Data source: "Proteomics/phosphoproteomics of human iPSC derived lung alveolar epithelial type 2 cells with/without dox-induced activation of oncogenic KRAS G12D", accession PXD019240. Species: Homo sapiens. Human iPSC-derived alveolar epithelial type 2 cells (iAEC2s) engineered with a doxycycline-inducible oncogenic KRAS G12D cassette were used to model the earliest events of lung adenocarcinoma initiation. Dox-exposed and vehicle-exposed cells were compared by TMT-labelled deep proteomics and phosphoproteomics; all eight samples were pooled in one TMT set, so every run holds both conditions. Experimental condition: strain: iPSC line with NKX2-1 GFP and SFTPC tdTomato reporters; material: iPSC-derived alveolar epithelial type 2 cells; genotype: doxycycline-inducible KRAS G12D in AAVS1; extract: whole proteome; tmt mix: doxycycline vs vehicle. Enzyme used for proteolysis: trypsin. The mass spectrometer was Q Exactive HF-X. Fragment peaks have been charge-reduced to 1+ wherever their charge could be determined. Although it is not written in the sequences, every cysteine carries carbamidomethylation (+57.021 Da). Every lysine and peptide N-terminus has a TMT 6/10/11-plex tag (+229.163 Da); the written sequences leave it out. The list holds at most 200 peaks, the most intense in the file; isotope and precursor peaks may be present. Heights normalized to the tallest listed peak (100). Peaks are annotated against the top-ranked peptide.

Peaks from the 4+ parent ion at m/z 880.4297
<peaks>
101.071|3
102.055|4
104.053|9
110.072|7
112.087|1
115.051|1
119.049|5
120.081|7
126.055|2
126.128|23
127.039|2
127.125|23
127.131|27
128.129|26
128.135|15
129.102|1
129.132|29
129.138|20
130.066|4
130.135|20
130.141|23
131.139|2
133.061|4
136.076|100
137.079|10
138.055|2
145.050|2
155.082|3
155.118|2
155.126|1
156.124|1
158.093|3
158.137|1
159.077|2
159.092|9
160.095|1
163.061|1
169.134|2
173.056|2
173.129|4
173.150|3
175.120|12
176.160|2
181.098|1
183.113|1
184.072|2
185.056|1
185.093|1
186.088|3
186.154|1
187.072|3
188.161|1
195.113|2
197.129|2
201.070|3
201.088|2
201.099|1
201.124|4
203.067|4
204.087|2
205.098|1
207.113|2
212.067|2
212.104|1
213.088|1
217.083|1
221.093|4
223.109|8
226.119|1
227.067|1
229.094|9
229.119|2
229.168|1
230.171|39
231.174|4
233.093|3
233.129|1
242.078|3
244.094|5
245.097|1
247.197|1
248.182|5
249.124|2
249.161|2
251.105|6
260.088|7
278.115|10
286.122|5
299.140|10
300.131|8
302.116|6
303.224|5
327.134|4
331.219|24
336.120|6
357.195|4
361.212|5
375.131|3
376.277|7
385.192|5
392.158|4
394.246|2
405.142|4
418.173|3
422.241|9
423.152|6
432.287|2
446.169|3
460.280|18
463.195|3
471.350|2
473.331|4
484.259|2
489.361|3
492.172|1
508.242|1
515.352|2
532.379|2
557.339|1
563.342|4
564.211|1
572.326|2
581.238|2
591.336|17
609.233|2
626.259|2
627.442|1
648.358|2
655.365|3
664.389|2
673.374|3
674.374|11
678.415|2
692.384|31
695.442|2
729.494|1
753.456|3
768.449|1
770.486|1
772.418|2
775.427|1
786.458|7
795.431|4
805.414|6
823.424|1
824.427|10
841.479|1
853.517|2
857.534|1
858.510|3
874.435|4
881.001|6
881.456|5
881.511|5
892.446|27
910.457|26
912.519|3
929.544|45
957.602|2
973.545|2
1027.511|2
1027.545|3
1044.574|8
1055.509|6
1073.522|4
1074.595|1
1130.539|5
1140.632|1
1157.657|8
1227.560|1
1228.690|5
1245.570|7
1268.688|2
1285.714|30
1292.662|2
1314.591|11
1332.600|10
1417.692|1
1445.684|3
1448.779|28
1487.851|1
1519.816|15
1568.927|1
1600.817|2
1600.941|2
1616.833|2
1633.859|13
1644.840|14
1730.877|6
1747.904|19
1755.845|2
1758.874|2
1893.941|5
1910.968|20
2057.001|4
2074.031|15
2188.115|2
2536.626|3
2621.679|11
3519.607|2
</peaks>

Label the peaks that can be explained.
175.120 y1, 532.379 y2, 695.442 y3, 858.510 y4, 929.544 y5, 1044.574 y6, 1157.657 y7, 1228.690 y8, 1285.714 y9, 1448.779 y10, 1519.816 y11, 1633.859 y12, 1747.904 y13, 1910.968 y14, 2074.031 y15, 331.219 b1, 591.336 b3, 692.384 b4, 823.424 b5, 910.457 b6, 1073.522 b7, 1130.539 b8, 1245.570 b9, 1332.600 b10, 1445.684 b11, 158.093 y1-17, 515.352 y2-17, 678.415 y3-17, 841.479 y4-17, 912.519 y5-17, 1027.545 y6-17, 1140.632 y7-17, 1268.688 y9-17, 1616.833 y12-17, 1730.877 y13-17, 1893.941 y14-17, 2057.001 y15-17, 674.374 b4-18, 805.414 b5-18, 892.446 b6-18, 1055.509 b7-18, 1227.560 b9-18, 1314.591 b10-18, 303.224 a1, 563.342 a3, 664.389 a4, 795.431 a5, 1417.692 a11, 159.077 int DA-28, 173.056 int GD, 173.129 int SL-28, 183.113 int SL-18, 185.056 int DS-18, 186.088 int NA, 187.072 int DA, 201.099 int NN-28, 201.124 int SL, 203.067 int DS, 221.093 int YG, 223.109 int SY-28, 229.094 int NN, 229.119 int LD, 233.093 int SY-18, 242.078 int GDS-18, 251.105 int SY, 260.088 int GDS, 278.115 int YN, 299.140 int YY-28, 300.131 int NNA, 327.134 int YY, 336.120 int YGD, 392.158 int YNN, 423.152 int SYGD, 463.195 int YNNA, 104.053 immonium M, 112.087 immonium R-17, 136.076 immonium Y, 230.171 whole tag, 126.128 reporter ion, 127.125 reporter ion, 127.131 reporter ion, 128.129 reporter ion, 128.135 reporter ion, 129.132 reporter ion, 129.138 reporter ion, 130.135 reporter ion, 130.141 reporter ion, 131.139 reporter ion, 137.079 immonium Y isotope, 231.174 whole tag isotope

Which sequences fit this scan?
TPYTMSYGDSLYYNNAYGALDAYYKR - 0.99

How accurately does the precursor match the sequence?
That is an error of -0.3 ppm, since the calculated m/z is 880.4299.

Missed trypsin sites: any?
1, after K25.